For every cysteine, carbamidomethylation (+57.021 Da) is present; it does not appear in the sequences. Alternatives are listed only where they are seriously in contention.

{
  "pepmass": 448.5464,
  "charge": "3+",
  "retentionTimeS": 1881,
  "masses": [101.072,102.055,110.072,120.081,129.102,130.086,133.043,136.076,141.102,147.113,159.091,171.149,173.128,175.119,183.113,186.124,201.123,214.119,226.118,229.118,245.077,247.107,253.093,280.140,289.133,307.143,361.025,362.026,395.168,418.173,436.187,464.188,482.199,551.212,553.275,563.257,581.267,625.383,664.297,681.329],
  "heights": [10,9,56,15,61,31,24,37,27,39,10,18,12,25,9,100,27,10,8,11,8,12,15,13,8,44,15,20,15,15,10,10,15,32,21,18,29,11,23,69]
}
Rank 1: KGYLEMSVECK
Reliability: probable
Alternative assignments: none close
Modifications: only the fixed ones | Chemical formula: C57H94N14O19S2 | Calculated mass: 1342.6261 Da | Precursor mass error: -6.5 ppm | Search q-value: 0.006 | Protein: Remodeling and spacing factor 1 (Rsf1, E9PWW9) | Position in protein: 114-124 | Precursor neutral mass: 1342.617 Da | Residues whose order the peaks leave open: K1-G2, Y3-V8
Fragment assignments: 147.113: y1; 307.143: y2; 436.187: y3; 186.124: b2; 129.102: y1-H2O; 130.086: y1-NH3; 289.133: y2-H2O; 418.173: y3-H2O; 102.055: imm E; 133.043: imm C(cam); 136.076: imm Y

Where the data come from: The sample was sourced from Mus musculus. The sample: strain: C57BL/6J; material: hippocampus; time: 7 days after status epilepticus induction. Proteins were digested with trypsin. The mass spectrometer was Q Exactive.